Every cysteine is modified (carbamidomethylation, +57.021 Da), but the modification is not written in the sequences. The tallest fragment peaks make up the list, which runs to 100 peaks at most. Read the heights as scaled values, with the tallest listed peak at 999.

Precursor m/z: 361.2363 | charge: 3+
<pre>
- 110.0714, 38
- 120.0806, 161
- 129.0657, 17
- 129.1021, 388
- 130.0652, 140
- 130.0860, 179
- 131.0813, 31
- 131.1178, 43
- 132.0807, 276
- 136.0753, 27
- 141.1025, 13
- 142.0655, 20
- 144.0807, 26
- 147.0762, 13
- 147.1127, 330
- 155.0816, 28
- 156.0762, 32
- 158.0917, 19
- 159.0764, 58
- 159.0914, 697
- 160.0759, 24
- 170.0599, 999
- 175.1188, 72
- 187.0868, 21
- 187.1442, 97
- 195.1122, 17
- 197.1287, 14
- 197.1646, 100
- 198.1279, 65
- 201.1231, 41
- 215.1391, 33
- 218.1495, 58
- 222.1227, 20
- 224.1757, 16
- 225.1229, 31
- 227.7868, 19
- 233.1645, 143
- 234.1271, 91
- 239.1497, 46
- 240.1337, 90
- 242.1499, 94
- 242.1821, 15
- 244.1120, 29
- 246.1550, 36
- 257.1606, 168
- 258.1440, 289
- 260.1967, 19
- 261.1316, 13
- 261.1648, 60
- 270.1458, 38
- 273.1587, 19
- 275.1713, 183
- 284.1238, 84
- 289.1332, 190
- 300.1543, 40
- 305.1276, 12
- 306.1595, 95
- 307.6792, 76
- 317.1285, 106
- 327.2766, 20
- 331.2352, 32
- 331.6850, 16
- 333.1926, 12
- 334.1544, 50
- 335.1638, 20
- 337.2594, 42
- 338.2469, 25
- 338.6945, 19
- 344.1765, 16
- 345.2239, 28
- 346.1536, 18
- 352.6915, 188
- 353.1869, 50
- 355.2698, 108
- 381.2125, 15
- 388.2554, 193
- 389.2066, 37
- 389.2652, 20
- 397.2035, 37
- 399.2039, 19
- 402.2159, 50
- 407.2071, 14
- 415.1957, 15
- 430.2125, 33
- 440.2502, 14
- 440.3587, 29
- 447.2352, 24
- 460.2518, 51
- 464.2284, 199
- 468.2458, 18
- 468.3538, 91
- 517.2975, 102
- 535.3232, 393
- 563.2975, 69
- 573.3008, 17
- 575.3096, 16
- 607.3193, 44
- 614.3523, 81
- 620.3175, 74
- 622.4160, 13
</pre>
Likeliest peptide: KILLLEAGPK
P(correct): 60%
Other contenders: KLILYFKR with an M+1 precursor - 15%
Measured neutral mass: 1080.687 Da
Ions assigned (first sequence): y1-H2O at 129.1021; y1-NH3 at 130.0860; y1 at 147.1127; b2-H2O at 224.1757; y6^2+ at 307.6792; a3 at 327.2766; b3-H2O at 337.2594; b3-NH3 at 338.2469; b3 at 355.2698; a4 at 440.3587; b4 at 468.3538; y6 at 614.3523

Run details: The biological material was derived from Mus musculus. Cleaved with trypsin. Acquired on Orbitrap Exploris 480 with HCD.